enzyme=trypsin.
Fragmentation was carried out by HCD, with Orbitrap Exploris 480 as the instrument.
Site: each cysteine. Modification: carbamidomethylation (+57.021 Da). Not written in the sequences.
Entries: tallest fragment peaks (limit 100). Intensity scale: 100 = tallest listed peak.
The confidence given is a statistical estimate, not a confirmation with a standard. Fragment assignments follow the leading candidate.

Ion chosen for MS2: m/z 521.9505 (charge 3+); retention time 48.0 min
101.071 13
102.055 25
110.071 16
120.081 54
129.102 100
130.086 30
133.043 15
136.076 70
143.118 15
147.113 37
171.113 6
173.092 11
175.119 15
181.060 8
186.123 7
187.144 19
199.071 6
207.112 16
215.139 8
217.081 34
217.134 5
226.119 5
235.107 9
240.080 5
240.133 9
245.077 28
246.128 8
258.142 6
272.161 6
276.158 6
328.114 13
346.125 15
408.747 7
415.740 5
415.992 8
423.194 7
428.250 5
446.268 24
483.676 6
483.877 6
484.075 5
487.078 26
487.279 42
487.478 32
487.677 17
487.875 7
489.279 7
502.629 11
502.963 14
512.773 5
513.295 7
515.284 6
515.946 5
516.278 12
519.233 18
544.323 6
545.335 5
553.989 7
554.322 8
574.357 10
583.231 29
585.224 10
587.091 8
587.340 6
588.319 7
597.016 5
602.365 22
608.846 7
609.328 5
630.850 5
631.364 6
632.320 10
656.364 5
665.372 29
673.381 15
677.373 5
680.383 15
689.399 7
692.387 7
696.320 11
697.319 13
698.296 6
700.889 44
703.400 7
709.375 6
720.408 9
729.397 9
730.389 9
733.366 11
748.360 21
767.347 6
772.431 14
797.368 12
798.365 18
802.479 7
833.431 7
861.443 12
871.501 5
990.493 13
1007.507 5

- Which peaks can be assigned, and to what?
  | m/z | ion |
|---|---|
| 147.113 | y(1) +K |
| 276.158 | y(2) +E |
| 446.268 | y(4) +GI |
| 574.357 | y(5) +K |
| 703.400 | y(6) +E |
| 408.747 | y(7)++ +I |
| 665.372 | y(11)++ |
| 700.889 | y(12)++ +A |
| 235.107 | b(2) +YA |
| 748.360 | b(6) |
| 861.443 | b(7) +I |
| 990.493 | b(8) +E |
| 709.375 | b(12)++ |
| 129.102 | y(1)-H2O |
| 130.086 | y(1)-NH3 |
| 258.142 | y(2)-H2O |
| 428.250 | y(4)-H2O |
| 656.364 | y(11)-H2O++ |
| 692.387 | y(12)-NH3++ |
| 207.112 | a(2) |
| 515.946 | precursor-H2O+++ |
| 516.278 | precursor-NH3+++ |
| 102.055 | imm. E |
| 136.076 | imm. Y |

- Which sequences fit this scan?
  YAIREDIEKGIEK, 0.99

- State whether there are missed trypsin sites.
  Missed cleavage count: 2; located after R4 and K9.

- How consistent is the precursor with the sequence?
  The calculated m/z is 521.9508, so the error is -0.5 ppm.